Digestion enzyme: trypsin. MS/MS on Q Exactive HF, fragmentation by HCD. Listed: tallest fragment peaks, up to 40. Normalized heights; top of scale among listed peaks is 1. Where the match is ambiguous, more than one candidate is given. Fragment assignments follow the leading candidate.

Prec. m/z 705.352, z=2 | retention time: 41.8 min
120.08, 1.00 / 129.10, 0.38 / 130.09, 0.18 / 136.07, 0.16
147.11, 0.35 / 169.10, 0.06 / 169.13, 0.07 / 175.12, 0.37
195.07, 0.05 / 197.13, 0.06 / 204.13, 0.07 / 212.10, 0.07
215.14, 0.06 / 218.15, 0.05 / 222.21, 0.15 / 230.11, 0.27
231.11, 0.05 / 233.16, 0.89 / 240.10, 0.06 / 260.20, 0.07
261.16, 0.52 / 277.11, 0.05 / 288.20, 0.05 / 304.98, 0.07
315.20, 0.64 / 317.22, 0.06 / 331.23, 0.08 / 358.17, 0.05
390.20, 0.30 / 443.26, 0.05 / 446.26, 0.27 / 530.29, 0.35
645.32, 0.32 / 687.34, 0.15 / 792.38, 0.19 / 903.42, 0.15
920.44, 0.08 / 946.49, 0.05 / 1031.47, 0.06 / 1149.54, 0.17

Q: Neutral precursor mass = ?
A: By the relation M = (m/z − 1.00728) × 2, M is 1408.689 Da.

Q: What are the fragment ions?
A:
120.08: immonium F
129.10: y1-H2O
130.09: y1-NH3
147.11: y1
169.10: PA internal
197.13: LT-H2O internal
212.10: TQ-H2O internal
215.14: LT internal
218.15: y2
230.11: TQ internal
233.16: a2
261.16: b2
315.20: y3
358.17: TQQ internal
443.26: y4
530.29: y5
645.32: y6
792.38: y7
903.42: y8-NH3
920.44: y8
1031.47: y9-NH3
1149.54: y10

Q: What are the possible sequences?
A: FLTQQFN[Deamidated]SQPAK
How sure: 99%

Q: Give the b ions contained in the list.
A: b2.

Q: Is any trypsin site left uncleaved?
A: No, none.

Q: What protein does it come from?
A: RPA-related protein RADX (Radx, Q8C779), residues 715 to 726.

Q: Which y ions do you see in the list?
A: y1, y2, y3, y4, y5, y6, y7, y8 and y10.